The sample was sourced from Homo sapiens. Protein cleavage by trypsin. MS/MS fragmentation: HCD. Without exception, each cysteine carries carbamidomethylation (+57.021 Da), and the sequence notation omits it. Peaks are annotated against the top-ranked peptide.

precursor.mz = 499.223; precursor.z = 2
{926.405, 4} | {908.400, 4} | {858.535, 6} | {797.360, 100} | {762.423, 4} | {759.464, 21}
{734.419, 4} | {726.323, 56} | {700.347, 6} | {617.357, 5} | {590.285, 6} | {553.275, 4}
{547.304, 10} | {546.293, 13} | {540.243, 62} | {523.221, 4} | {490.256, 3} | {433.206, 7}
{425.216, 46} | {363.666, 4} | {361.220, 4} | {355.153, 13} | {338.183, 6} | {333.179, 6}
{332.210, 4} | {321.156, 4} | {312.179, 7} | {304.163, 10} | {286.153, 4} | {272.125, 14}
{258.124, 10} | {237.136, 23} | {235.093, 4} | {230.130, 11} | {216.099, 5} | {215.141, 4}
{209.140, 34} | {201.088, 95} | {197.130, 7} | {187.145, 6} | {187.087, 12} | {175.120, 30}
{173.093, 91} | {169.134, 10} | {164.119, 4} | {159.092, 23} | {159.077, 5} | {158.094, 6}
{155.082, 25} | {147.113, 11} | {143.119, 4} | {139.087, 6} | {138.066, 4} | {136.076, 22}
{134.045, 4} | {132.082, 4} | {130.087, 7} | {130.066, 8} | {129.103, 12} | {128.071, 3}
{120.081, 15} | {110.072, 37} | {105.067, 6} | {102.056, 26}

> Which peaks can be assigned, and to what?
y1: 175.120
y2: 338.183
y3: 425.216
y4: 540.243
y5: 726.323
y5++: 363.666
y6: 797.360
y7: 926.405
b2: 201.088
b3: 272.125
y1-NH3: 158.094
y2-NH3: 321.156
y4-NH3: 523.221
y5-NH3++: 355.153
y7-H2O: 908.400
a2: 173.093
internal AW-CO: 230.130
internal AW: 258.124
imm(E): 102.056
imm(Y): 136.076
imm(W): 159.092

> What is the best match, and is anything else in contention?
#1 AEAWDSYR [confident, 99%]

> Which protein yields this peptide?
Retinoblastoma-like protein 2 (RBL2, Q08999), residues 64 to 71.

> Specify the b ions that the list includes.
b2 and b3.

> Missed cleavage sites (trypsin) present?
Count: 0.

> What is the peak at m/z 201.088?
m/z 201.088 is labelled b2, which refers to the first 2 residues (AE), charge 1+.